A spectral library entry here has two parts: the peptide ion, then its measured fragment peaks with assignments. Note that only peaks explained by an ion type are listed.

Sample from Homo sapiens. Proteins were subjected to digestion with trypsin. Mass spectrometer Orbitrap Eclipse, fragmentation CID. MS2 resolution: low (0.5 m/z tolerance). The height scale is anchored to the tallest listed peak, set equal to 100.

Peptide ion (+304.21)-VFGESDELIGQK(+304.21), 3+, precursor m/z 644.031
(375.30,9%) [y4++];
(404.37,8%) [b1+];
(451.30,93%) [y1+];
(452.34,22%) [y1+ M+1];
(534.92,43%) [b7++];
(579.41,29%) [y2+];
(591.43,100%) [b8++];
(597.48,20%) [y8++];
(619.41,12%) [y3-NH3+];
(636.38,56%) [y3+];
(637.44,15%) [y3+ M+1];
(676.50,49%) [b10++];
(737.45,13%) [b4+];
(738.43,6%) [b4+ M+1];
(740.58,31%) [b11++];
(749.49,10%) [y4+];
(1068.56,26%) [b7+];
(1069.56,10%) [b7+ M+1];
(1181.66,25%) [b8+];
(1182.54,14%) [b8+ M+1]
Confidence: 0.99